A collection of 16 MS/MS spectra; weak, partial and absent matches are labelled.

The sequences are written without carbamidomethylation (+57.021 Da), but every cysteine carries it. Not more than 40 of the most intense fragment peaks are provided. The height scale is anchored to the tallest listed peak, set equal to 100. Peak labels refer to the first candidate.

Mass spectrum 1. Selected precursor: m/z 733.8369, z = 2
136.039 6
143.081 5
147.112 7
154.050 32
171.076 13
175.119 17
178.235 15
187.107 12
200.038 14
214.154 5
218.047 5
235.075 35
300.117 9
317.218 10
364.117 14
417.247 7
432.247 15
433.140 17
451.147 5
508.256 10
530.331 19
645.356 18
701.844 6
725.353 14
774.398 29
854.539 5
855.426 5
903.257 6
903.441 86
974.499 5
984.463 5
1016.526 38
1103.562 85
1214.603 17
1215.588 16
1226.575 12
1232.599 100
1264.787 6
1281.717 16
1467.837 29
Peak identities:
175.119 y1 +R
417.247 y3 +LE
530.331 y4 +L
645.356 y5 +D
774.398 y6 +E
903.441 y7 +E
1016.526 y8 +I
1103.562 y9 +S
1232.599 y10 +E
235.075 b2 +SM(ox)
364.117 b3 +E
451.147 b4 +S
171.076 b2-CH4SO
300.117 b3-CH4SO
433.140 b4-H2O
Best candidate: SM(ox)ESIEEDLLER
Estimated probability: 0.99
Elemental formula: C59H99N15O26S; Theoretical neutral mass: 1465.6606 Da; Bond coverage: 9 of 11; From protein: Thymidylate kinase (LOC113492125, A0A7E5VAC6); Order not shown by the fragments: S1-M2, L10-E11

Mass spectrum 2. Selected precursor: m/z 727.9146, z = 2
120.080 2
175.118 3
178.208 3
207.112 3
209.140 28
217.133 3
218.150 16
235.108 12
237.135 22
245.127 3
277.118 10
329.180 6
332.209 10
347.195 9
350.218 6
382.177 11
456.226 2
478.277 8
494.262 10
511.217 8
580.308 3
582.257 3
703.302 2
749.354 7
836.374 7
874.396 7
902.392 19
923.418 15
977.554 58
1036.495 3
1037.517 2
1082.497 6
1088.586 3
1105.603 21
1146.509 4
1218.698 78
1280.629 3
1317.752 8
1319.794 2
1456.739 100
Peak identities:
175.118 y1 +R
977.554 y9
1105.603 y10 +Q
1218.698 y11 +I
1317.752 y12 +V
237.135 b2 +HV
350.218 b3 +I
478.277 b4 +Q
1088.586 y10-NH3
332.209 b3-H2O
209.140 a2
Best candidate: HVIQPLQQAPAPR
Estimated probability: 0.90
Elemental formula: C65H107N21O17; Theoretical neutral mass: 1453.8154 Da; Bond coverage: 5 of 12; Order not shown by the fragments: P5-P12

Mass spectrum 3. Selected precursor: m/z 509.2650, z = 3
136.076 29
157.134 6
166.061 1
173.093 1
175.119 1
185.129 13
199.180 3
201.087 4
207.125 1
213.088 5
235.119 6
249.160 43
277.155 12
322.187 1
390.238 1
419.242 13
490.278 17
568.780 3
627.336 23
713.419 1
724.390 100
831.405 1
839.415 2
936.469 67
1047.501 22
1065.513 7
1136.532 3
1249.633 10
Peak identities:
175.119 y1 +R
322.187 y2 +F
419.242 y3 +P
490.278 y4 +A
627.336 y5 +H
724.390 y6 +P
839.415 y7 +D
936.469 y8 +P
1065.513 y9 +E
568.780 y10++ +A
1249.633 y11 +L
277.155 b2 +YI
390.238 b3 +L
1047.501 y9-H2O
249.160 a2
157.134 int(LA-CO)
173.093 int(AE-CO)
185.129 int(LA)
201.087 int(AE)
207.125 int(PH-CO)
213.088 int(PD)
235.119 int(PH)
136.076 imm Y
Best candidate: YILAEPDPHAPFR
Estimated probability: 0.99
Elemental formula: C72H104N18O19; Theoretical neutral mass: 1524.7725 Da; Bond coverage: 11 of 12; Order not shown by the fragments: Y1-I2

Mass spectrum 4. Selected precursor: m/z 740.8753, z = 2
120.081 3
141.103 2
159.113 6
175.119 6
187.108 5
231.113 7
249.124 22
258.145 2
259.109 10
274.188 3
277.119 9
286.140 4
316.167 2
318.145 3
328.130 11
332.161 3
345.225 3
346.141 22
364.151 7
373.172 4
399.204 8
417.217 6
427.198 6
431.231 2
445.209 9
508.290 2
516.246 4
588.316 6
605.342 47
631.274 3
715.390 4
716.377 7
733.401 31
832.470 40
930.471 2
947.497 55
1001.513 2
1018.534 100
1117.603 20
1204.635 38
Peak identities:
175.119 y1 +R
274.188 y2 +V
345.225 y3 +A
508.290 y4 +Y
605.342 y5 +P
733.401 y6 +Q
832.470 y7 +V
947.497 y8 +D
1018.534 y9 +A
1117.603 y10 +V
1204.635 y11 +S
277.119 b2 +EF
364.151 b3 +S
588.316 y5-NH3
716.377 y6-NH3
930.471 y8-NH3
1001.513 y9-NH3
259.109 b2-H2O
346.141 b3-H2O
445.209 b4-H2O
516.246 b5-H2O
631.274 b6-H2O
249.124 a2
159.113 int(SV-CO)
187.108 int(SV)
258.145 int(SVA)
286.140 int(VAD)
332.161 int(PYA)
373.172 int(SVAD)
431.231 int(PYAV)
120.081 imm F
Best candidate: EFSVADVQPYAVR
Estimated probability: 0.99
Elemental formula: C67H101N17O21; Theoretical neutral mass: 1479.7358 Da; Bond coverage: 11 of 12; From protein: 97 kDa heat shock protein isoform X1 (LOC113508321, A0A7E5X348); Order not shown by the fragments: E1-F2

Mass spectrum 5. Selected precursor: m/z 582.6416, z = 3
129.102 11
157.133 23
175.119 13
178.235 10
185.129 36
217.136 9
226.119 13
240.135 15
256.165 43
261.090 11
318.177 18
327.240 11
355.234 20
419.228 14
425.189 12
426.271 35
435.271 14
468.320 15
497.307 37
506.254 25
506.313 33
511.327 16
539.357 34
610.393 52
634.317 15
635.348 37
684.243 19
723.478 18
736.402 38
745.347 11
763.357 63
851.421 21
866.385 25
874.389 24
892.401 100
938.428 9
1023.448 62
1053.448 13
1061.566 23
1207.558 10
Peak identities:
318.177 y3 +GNK
419.228 y4 +T
506.254 y5 +S
634.317 y6 +Q
763.357 y7 +E
892.401 y8 +E
1023.448 y9 +M
1207.558 y11 +AL
185.129 b2 +LA
256.165 b3 +A
355.234 b4 +V
468.320 b5 +L
539.357 b6 +A
610.393 b7 +A
723.478 b8 +L
129.102 y1-H2O
745.347 y7-H2O
874.389 y8-H2O
157.133 a2
327.240 a4
261.090 int(ME)
Best candidate: LAAVLAALMEEQSTGNK
Estimated probability: 0.99
Elemental formula: C74H128N20O26S; Theoretical neutral mass: 1744.9029 Da; Bond coverage: 13 of 16; Order not shown by the fragments: L1-A2, G15-K17

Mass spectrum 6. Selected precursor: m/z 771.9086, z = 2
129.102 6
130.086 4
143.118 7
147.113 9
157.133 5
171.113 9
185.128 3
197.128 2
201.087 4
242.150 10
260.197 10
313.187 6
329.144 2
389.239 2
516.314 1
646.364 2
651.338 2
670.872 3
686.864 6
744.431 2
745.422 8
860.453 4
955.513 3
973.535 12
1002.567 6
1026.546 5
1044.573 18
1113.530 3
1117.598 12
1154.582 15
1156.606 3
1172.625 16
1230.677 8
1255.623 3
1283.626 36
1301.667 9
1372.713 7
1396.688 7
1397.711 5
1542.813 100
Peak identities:
147.113 y1 +K
260.197 y2 +L
389.239 y3 +E
745.422 y6 +RAE
860.453 y7 +D
973.535 y8 +L
1044.573 y9 +A
1172.625 y10 +Q
1301.667 y11 +E
651.338 y11++
1372.713 y12 +A
686.864 y12++
171.113 b2 +GL
242.150 b3 +A
1154.582 b11
1283.626 b12 +E
1396.688 b13 +L
129.102 y1-H2O
130.086 y1-NH3
955.513 y8-H2O
1026.546 y9-H2O
143.118 a2
1255.623 a12
1542.813 precursor
157.133 int(LA-CO)
185.128 int(LA)
201.087 int(AE)
313.187 int(QAL)
329.144 int(AEQ)
Best candidate: GLAEQALDRAEELK
Estimated probability: 0.99
Elemental formula: C65H111N19O24; Theoretical neutral mass: 1541.8049 Da; Bond coverage: 10 of 13; From protein: Calpain-7-like isoform X1 (LOC113498687, A0A7E5W1U8); Order not shown by the fragments: G1-L2, R9-E11

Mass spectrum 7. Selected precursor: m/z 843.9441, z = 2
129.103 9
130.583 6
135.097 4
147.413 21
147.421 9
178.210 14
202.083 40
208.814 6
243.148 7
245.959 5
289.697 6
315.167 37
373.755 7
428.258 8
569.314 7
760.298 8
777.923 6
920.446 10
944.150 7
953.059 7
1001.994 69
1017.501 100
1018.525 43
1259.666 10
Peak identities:
920.446 y7
1017.501 y8 +P
202.083 b2 +SN
315.167 b3 +I
243.148 int(NK)
Best candidate: SNILNKPPEYLENR
Estimated probability: 0.90
Elemental formula: C74H119N21O24; Theoretical neutral mass: 1685.8737 Da; Bond coverage: 4 of 13; From protein: Cap-specific mRNA (nucleoside-2'-O-)-methyltransferase 1 (LOC113498702, A0A7E5W1W8); Order not shown by the fragments: S1-N2, L4-K6, P8-R14

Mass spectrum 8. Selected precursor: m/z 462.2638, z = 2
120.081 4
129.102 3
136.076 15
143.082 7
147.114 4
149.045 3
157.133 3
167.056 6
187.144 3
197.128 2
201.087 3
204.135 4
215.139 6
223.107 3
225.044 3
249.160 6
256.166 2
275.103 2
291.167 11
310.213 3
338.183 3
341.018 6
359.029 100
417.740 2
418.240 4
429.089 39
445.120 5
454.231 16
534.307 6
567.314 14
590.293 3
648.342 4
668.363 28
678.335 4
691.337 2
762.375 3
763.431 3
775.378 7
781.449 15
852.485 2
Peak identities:
147.114 y1 +K
204.135 y2 +G
291.167 y3 +S
454.231 y4 +Y
567.314 y5 +L
668.363 y6 +T
781.449 y7 +L
852.485 y8 +A
143.082 b2 +AA
256.166 b3 +L
129.102 y1-H2O
763.431 y7-H2O
417.740 y8-H2O++
136.076 imm Y
Best candidate: AALTLYSGK
Estimated probability: 0.99
Elemental formula: C42H70N10O13; Theoretical neutral mass: 922.5124 Da; Bond coverage: 8 of 8; From protein: SOSS complex subunit B homolog (LOC113494403, A0A7E5VJP9); Order not shown by the fragments: none

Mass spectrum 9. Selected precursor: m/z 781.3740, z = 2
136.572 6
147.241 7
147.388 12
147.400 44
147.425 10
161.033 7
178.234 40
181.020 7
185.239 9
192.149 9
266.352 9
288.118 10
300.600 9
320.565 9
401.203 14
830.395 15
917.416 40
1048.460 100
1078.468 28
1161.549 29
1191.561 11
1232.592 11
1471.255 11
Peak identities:
830.395 y6
917.416 y7 +S
1048.460 y8 +M
1161.549 y9 +I
1232.592 y10 +A
401.203 b4
288.118 int(SEA)
Best candidate: ISEAIMSFQEHNR
Estimated probability: 0.90
Elemental formula: C66H104N20O22S; Theoretical neutral mass: 1560.7355 Da; Bond coverage: 5 of 12; Order not shown by the fragments: I1-E3, F8-R13

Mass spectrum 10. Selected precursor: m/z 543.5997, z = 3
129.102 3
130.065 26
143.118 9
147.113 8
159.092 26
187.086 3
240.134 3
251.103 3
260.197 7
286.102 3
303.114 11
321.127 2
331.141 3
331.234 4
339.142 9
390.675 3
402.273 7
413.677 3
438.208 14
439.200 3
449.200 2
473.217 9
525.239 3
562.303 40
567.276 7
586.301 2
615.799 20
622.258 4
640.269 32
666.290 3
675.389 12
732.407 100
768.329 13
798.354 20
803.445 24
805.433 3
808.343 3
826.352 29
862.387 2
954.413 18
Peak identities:
147.113 y1 +K
260.197 y2 +L
331.234 y3 +A
402.273 y4 +A
562.303 y5 +C
675.389 y6 +L
732.407 y7 +G
803.445 y8 +A
339.142 b3 +NSH
438.208 b4 +V
525.239 b5 +S
640.269 b6 +D
826.352 b7 +W
413.677 b7++
449.200 b8++ +A
954.413 b9 +G
129.102 y1-H2O
321.127 b3-H2O
622.258 b6-H2O
808.343 b7-H2O
798.354 a7
303.114 int(CAA)
331.141 int(GLC)
159.092 imm W
Best candidate: NSHVSDWAGLCAALK
Estimated probability: 0.99
Elemental formula: C70H109N21O22S; Theoretical neutral mass: 1627.7777 Da; Bond coverage: 12 of 14; From protein: Uncharacterized protein LOC113493908 (LOC113493908, A0A7E5VHR1); Order not shown by the fragments: N1-H3

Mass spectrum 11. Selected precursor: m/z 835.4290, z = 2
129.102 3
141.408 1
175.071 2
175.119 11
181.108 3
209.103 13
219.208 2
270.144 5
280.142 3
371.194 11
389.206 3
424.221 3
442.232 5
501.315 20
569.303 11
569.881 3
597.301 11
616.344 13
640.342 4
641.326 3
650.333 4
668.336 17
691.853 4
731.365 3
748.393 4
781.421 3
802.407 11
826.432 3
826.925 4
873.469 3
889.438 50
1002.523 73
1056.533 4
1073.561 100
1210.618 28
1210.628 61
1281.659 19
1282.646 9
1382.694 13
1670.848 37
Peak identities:
175.119 y1 +R
501.315 y4 +NVL
616.344 y5 +D
731.365 y6 +D
802.407 y7 +A
889.438 y8 +S
1002.523 y9 +L
1073.561 y10 +A
1210.618 y11 +H
1281.659 y12 +A
641.326 y12++
1382.694 y13 +T
691.853 y13++
748.393 y14++ +L
175.071 b2 +SS
389.206 b4 +LT
597.301 b6 +AH
668.336 b7 +A
781.421 b8 +L
1056.533 y10-NH3
270.144 b3-H2O
371.194 b4-H2O
442.232 b5-H2O
650.333 b7-H2O
569.303 a6
640.342 a7
826.432 precursor-H2O++
826.925 precursor-NH3++
181.108 int(AH-CO)
209.103 int(AH)
280.142 int(AHA)
Best candidate: SSLTAHALSADDNVLR
Estimated probability: 0.99
Elemental formula: C69H116N22O26; Theoretical neutral mass: 1668.8431 Da; Bond coverage: 12 of 15; From protein: Angiotensin-converting enzyme-like isoform X1 (LOC113496652, A0A7E5VTQ7); Order not shown by the fragments: N13-L15

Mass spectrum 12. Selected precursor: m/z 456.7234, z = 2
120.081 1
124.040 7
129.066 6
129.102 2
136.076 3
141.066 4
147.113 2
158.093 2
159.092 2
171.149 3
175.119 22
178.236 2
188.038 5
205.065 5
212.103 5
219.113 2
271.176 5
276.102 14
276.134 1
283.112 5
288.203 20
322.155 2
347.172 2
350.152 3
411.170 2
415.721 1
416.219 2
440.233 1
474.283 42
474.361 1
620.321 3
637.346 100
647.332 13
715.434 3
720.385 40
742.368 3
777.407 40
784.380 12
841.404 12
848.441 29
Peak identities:
175.119 y1 +R
288.203 y2 +L
474.283 y3 +W
637.346 y4 +Y
784.380 y5 +M(ox)
841.404 y6 +G
129.066 b2 +AG
276.102 b3 +M(ox)
158.093 y1-NH3
271.176 y2-NH3
620.321 y4-NH3
720.385 y5-CH4SO
777.407 y6-CH4SO
212.103 b3-CH4SO
205.065 int(GM(ox))
322.155 int(YW-CO)
350.152 int(YW)
136.076 imm Y
159.092 imm W
Best candidate: AGM(ox)YWLR
Estimated probability: 0.99
Elemental formula: C42H61N11O10S; Theoretical neutral mass: 911.4324 Da; Bond coverage: 6 of 6; Order not shown by the fragments: none

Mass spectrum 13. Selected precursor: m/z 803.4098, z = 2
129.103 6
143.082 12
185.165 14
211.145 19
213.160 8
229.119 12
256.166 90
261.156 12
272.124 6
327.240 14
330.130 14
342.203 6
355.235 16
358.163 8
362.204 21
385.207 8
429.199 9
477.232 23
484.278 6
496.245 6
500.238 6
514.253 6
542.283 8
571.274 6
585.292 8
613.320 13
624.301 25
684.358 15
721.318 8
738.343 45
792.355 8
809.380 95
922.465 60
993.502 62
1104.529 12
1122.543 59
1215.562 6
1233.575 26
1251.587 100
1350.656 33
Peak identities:
261.156 y2 +NK
362.204 y3 +T
477.232 y4 +D
624.301 y5 +F
738.343 y6 +N
809.380 y7 +A
922.465 y8 +I
993.502 y9 +A
1122.543 y10 +E
1251.587 y11 +E
1350.656 y12 +V
143.082 b2 +AA
256.166 b3 +L
355.235 b4 +V
484.278 b5 +E
613.320 b6 +E
684.358 b7 +A
129.103 y1-H2O
721.318 y6-NH3
792.355 y7-NH3
1104.529 y10-H2O
1233.575 y11-H2O
327.240 a4
185.165 int(LV-CO)
213.160 int(LV)
229.119 int(VE)
330.130 int(EEA)
342.203 int(LVE)
358.163 int(VEE)
385.207 int(EAIA)
429.199 int(VEEA)
Best candidate: AALVEEAIANFDTNK
Estimated probability: 0.99
Elemental formula: C70H112N18O25; Theoretical neutral mass: 1604.8046 Da; Bond coverage: 12 of 14; From protein: Maternal protein tudor-like isoform X1 (LOC113498000, A0A7E5VZE7); Order not shown by the fragments: N14-K15

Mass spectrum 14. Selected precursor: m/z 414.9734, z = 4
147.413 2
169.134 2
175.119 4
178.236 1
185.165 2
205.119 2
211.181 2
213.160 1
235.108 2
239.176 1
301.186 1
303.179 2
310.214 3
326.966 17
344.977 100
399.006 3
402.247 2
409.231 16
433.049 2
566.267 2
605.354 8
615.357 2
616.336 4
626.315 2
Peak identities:
175.119 y1 +R
409.231 y3 +PH
205.119 y3++
605.354 y5 +PV
303.179 y5++
Best candidate: LPDKVDAPSEPVPHR
Estimated probability: 0.60
Also possible: another sequence or form (0.40)

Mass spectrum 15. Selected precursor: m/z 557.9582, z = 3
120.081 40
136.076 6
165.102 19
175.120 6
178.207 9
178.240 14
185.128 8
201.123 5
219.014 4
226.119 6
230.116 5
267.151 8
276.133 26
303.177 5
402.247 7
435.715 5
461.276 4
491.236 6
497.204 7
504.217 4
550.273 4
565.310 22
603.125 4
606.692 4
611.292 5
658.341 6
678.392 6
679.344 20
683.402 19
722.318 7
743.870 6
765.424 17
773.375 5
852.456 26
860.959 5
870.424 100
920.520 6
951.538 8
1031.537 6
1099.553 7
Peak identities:
175.120 y1 +R
658.341 y5
773.375 y6 +D
870.424 y7 +P
435.715 y7++
550.273 y9++ +TQ
276.133 b2 +FQ
491.236 y8-NH3++
185.128 int(LA)
226.119 int(QP)
230.116 int(TQ)
120.081 imm F
Best candidate: FQLALTQPDFAQHR
Estimated probability: 0.90
Elemental formula: C76H114N22O21; Theoretical neutral mass: 1670.8529 Da; Bond coverage: 6 of 13; Order not shown by the fragments: F1-Q2, L3-L5, T6-Q7, F10-H13

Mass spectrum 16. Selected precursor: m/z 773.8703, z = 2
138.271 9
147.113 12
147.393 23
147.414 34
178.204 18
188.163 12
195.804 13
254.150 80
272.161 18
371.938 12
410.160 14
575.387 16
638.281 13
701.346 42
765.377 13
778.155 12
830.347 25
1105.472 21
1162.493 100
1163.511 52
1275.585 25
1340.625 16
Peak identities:
147.113 y1 +K
830.347 y7
1105.472 y9 +FQ
1162.493 y10 +G
1275.585 y11 +L
272.161 b3 +ASL
254.150 b3-H2O
Best candidate: ASLLGFQGHECAEK
Estimated probability: 0.90
Elemental formula: C66H103N19O22S; Theoretical neutral mass: 1545.7246 Da; Bond coverage: 5 of 13; Order not shown by the fragments: A1-L3, F6-Q7, G8-E13

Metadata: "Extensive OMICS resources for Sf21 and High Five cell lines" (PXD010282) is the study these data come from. Organisms in this study: Spodoptera frugiperda and Trichoplusia ni. For digestion, trypsin was used. Processing: isotope clusters collapsed and converted to charge 1; other peaks left as measured.